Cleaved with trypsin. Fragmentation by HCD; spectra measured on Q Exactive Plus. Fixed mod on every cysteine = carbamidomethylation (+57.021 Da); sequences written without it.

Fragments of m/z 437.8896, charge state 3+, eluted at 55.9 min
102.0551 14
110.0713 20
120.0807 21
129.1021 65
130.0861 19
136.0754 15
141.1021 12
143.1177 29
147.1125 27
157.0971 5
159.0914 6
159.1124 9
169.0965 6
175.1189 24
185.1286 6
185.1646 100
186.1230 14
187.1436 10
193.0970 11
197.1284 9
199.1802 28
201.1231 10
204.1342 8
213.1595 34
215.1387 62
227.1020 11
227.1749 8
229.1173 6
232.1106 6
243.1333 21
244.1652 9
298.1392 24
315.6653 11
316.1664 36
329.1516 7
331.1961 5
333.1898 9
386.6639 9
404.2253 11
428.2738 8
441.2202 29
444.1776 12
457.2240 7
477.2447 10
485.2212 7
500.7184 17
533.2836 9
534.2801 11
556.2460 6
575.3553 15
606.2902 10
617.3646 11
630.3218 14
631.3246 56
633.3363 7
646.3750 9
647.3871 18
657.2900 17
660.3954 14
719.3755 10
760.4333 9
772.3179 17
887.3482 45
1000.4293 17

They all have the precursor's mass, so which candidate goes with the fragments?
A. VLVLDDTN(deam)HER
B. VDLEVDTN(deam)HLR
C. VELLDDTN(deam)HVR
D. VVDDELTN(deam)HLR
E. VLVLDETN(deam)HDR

Select A (VLVLDDTN(deam)HER).

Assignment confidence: secure, 99%
Peaks accounted for:
ion	m/z
y1	175.1189
y3	441.2202
y4	556.2460
y5	657.2900
y5 2+	329.1516
y6	772.3179
y6 2+	386.6639
y7	887.3482
y7 2+	444.1776
y8	1000.4293
y8 2+	500.7184
b2	213.1595
a2	185.1646
E immonium	102.0551
H immonium	110.0713